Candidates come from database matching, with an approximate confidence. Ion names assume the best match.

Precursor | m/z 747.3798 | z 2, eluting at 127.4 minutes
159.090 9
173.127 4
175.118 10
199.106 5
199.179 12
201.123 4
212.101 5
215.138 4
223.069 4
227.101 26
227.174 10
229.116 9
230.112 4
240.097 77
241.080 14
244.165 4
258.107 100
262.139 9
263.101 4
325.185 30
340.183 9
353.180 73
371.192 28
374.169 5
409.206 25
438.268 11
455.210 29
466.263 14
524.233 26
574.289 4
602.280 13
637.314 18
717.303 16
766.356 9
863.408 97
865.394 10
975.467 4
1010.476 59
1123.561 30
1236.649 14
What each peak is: 262.139 y2; 409.206 y3; 524.233 y4; 637.314 y5; 766.356 y6; 863.408 y7; 1010.476 y8; 1123.561 y9; 1236.649 y10; 258.107 b2; 371.192 b3; 240.097 b2-H2O; 241.080 b2-NH3; 353.180 b3-H2O; 466.263 b4-H2O; 230.112 a2; 199.106 internal PE-CO; 199.179 internal II-CO; 201.123 internal ID-CO; 227.101 internal PE; 227.174 internal II; 229.116 internal ID; 263.101 internal DF; 340.183 internal PEI; 374.169 internal FPE; 455.210 internal PEID; 602.280 internal PEIDF; 717.303 internal PEIDFD
Best hit: EQIIFPEIDFDK
Estimated probability: 0.99
Alternatives: none
Molecular formula: C70H104N14O22; Theoretical neutral mass: 1492.7450 Da; Share of listed intensity explained: 88%; Backbone bonds with an ion: 9 of 11; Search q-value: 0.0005; Measured neutral mass: 1492.745 Da; Order not shown by the fragments: E1-Q2, D11-K12

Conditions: Enzyme: trypsin. These are HCD spectra acquired on Q Exactive.